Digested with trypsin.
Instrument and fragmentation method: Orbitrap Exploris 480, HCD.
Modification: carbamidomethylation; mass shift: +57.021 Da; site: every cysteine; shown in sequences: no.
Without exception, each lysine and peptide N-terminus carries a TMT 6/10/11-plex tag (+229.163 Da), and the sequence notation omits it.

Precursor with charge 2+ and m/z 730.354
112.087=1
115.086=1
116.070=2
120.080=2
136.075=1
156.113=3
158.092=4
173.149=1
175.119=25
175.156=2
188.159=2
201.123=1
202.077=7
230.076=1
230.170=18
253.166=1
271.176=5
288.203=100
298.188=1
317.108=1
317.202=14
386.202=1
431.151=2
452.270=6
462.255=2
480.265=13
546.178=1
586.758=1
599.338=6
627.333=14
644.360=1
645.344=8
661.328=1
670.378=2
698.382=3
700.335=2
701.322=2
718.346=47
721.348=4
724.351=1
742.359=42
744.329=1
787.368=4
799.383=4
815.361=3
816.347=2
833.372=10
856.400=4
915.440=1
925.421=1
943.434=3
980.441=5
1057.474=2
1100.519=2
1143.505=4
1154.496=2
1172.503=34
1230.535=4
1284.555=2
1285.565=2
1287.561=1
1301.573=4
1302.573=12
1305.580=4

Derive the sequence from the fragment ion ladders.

Taking the precursor at m/z 730.354 with its charge of 2+, we get a neutral mass of 1458.693 Da.

Reading the y ions from the C-terminus, with water plus a proton (19.018) as the start:
y1 175.119: +156.101 = R
y2 288.203: +113.084 = L/I
y ion 661.328: +373.125 = an open gap
y ion 718.346: +57.018 = G
y ion 833.372: +115.026 = tentatively D
y ion 980.441: +147.069 = F
y ion 1143.505: +163.064 = Y
From: last y ion; to: whole peptide (MH+); difference: 316.20 = S with the terminal +229.16

b ladder from the N-terminus, baseline proton = 1.007:
b1 317.202: +316.195 = S with the terminal +229.16
b2 480.265: +163.063 = Y
b3 627.333: +147.068 = F
b4 742.359: +115.026 = tentatively D
b5 799.383: +57.024 = G
b6 856.400: +57.017 = G
b7 943.434: +87.034 = S
b8 1057.474: +114.040 = N
b9 1172.503: +115.029 = D
Remaining mass between the last b ion and MH+ - H2O: 269.19 = a gap, perhaps L/I + R

Putting the steps together: SYF<115.026>GGSNDLR. This is not a full sequence. I and L are not distinguished.

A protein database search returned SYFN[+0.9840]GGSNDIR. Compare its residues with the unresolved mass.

N[+0.9840] weighs 115.027, for the gap of 115.026.
Total: 1458.694 Da calculated, 1458.693 Da from the precursor.

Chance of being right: 0.99
Peaks accounted for: 288.203 y(2), 718.346 y(7), 742.359 b(4), 1172.503 b(9), 175.119 y(1), 230.170 cleaved tag, 627.333 b(3), 317.202 b(1), 480.265 b(2), 833.372 y(8), 599.338 a(3), 452.270 a(2), 271.176 y(2)-17, 980.441 y(9), 158.092 y(1)-17, 721.348 precursor-18^2, 799.383 b(5), 856.400 b(6), 1143.505 y(10), 943.434 b(7), 815.361 y(8)-18, 1057.474 b(8), 816.347 y(8)-17, 701.322 y(7)-17, 1154.496 b(9)-18, 462.255 b(2)-18, 700.335 y(7)-18, 120.080 immonium F, 386.202 y(3)-17, 112.087 immonium R-17, 915.440 a(7), 230.076 internal ND, 661.328 y(6), 317.108 internal SND, 925.421 b(7)-18, 136.075 immonium Y, 724.351 b(4)-18